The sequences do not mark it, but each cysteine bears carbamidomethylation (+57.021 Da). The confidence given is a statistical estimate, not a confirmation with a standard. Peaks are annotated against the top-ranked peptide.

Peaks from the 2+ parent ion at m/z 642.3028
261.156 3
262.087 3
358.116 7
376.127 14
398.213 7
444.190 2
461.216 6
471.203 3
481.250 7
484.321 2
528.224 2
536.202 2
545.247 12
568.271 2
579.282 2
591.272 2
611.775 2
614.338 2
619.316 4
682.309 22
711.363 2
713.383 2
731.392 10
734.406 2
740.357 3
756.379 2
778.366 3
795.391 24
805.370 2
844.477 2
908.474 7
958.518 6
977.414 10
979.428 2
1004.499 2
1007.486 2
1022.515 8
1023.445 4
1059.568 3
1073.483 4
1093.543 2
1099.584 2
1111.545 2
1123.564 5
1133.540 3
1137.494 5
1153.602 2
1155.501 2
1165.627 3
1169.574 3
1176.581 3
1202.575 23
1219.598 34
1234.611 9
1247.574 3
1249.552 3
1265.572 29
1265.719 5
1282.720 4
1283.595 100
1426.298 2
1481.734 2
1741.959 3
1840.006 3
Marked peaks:
261.156,y2 +NK
398.213,y3 +H
545.247,y4 +M[Oxidation]
682.309,y5 +H
795.391,y6 +I
908.474,y7 +I
1022.515,y8 +N
1123.564,y9 +T
262.087,b2 +CT
376.127,b3 +N
1023.445,b8
1137.494,b9 +N
481.250,y4-CH4SO
528.224,y4-NH3
731.392,y6-CH4SO
778.366,y6-NH3
844.477,y7-CH4SO
958.518,y8-CH4SO
1059.568,y9-CH4SO
358.116,b3-H2O
471.203,b4-H2O
1283.595,p
536.202,internal HM[Oxidation]HN
Likeliest peptide: CTNIIHM[Oxidation]HNK
Chance of being right: 99%
Lower-ranked matches: none
Modifications: oxidation on M7
Mass error: -0.0 ppm
Matched intensity: 57%
Cleavages seen: 9 of 9
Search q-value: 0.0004
Protein: ATP-binding cassette sub-family F member 2 (Abcf2, Q99LE6)
Precursor neutral mass: 1282.591 Da
Residues whose order the peaks leave open: none

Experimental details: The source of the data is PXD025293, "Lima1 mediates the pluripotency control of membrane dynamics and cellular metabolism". Material from Mus musculus was analysed. Recorded for this sample: treatment: proximity-dependent biotinylation of Lima1 interactors; extract: anti-biotin antibody enrichment of biotinylated peptides. Digestion: trypsin. Which instrument? timsTOF Pro. The peak lists were processed by MaxQuant, which moves fragments of known charge to their 1+ m/z.